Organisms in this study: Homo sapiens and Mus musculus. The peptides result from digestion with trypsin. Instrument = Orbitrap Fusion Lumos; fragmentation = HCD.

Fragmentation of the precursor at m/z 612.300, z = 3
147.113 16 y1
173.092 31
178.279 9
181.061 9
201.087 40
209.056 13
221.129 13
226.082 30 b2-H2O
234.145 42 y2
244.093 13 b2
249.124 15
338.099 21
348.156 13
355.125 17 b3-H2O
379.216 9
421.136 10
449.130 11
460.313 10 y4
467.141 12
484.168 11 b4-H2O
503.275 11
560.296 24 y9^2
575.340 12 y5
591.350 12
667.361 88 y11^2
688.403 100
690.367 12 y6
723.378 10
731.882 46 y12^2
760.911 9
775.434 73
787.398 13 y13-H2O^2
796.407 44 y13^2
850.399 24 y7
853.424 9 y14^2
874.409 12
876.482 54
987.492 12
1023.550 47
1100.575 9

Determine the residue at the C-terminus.
Lysine, i.e. K.

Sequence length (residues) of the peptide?
The peptide is 15 residues long.

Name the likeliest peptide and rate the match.
ENEELTRIC(cam)DDLISK
Match confidence: 99%
Close rivals: none in contention